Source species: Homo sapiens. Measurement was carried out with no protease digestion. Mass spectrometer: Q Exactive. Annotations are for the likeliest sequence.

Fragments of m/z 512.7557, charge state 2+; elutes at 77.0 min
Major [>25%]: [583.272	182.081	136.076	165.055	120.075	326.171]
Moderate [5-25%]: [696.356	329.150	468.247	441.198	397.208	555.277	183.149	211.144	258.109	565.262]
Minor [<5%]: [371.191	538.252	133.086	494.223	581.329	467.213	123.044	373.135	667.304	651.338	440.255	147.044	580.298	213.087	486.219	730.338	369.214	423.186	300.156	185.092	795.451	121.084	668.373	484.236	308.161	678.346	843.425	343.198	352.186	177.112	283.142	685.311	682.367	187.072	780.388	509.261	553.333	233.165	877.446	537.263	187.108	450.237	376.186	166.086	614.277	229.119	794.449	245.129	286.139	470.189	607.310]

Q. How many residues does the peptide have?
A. The peptide is 9 residues long.

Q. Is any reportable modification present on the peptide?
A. No.

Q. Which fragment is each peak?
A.
182.081,y1 +Y
329.150,y2 +F
213.087,b2 +DP
326.171,b3 +L
441.198,b4 +D
583.272,b6 +AA
696.356,b7 +I
843.425,b8 +F
308.161,b3-H2O
423.186,b4-H2O
494.223,b5-H2O
565.262,b6-H2O
678.346,b7-H2O
185.092,a2
555.277,a6
183.149,internal-PL-CO
187.072,internal-DA
211.144,internal-PL
229.119,internal-LD
258.109,internal-DAA
300.156,internal-LDA
371.191,internal-LDAA
397.208,internal-PLDA
468.247,internal-PLDAA
581.329,internal-PLDAAI
136.076,imm(Y)

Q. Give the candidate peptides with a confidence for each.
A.
1. DPLDAAIFY: 0.99

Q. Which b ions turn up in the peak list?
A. b2, b3, b4, b6, b7 and b8.